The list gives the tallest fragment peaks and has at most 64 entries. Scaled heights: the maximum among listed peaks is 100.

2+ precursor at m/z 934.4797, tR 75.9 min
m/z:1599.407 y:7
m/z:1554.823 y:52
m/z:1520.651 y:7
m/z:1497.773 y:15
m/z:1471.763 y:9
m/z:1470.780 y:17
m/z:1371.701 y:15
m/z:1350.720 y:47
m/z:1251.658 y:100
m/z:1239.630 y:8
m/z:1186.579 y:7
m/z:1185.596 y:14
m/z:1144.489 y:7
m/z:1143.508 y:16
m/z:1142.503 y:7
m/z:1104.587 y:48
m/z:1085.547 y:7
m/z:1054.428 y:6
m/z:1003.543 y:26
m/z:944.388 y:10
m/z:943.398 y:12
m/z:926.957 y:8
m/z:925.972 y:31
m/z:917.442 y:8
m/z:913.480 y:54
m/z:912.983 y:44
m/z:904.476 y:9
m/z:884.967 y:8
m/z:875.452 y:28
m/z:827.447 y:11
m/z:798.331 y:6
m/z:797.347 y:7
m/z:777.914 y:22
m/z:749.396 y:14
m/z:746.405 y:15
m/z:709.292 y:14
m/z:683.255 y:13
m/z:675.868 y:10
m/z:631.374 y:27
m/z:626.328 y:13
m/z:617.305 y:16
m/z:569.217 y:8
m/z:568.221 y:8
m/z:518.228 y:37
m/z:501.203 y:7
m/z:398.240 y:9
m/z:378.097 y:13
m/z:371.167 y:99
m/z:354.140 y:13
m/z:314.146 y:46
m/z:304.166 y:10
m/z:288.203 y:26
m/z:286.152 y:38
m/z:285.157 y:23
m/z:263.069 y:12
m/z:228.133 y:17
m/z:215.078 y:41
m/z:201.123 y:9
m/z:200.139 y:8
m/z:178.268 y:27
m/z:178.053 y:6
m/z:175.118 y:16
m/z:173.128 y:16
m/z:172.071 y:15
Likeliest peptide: (carb)-GNVGFVFTKEDLTEIR (highly likely)
Modifications: carbamylation on the N-terminus; Theoretical neutral mass: 1866.9476 Da; Mass error: -1.5 ppm; Bonds covered: 12 of 15; Organism: Mus musculus; Precursor neutral mass: 1866.945 Da; Order not fixed by the main ion series: G1-N2, L12-E14
Peak assignments: 175.118 (y1+), 215.078 (b2+), 286.152 (a3+), 288.203 (y2+), 304.166 (internal-VGF), 314.146 (b3+), 354.140 (b4-NH3+), 371.167 (b4+), 501.203 (b5-NH3+), 518.228 (b5+), 617.305 (b6+), 626.328 (y10++), 631.374 (y5+), 675.868 (y11++), 746.405 (y6+), 749.396 (y12++), 777.914 (y13++), 827.447 (y14++), 875.452 (y7+), 925.972 (prec-NH3++), 1003.543 (y8+), 1104.587 (y9+), 1251.658 (y10+), 1350.720 (y11+), 1497.773 (y12+), 1554.823 (y13+)

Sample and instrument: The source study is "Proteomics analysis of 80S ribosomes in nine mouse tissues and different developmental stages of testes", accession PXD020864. The biological source of the sample is Mus musculus. Protease for the digest: trypsin. Spectra from Orbitrap Fusion Lumos, fragmentation method HCD.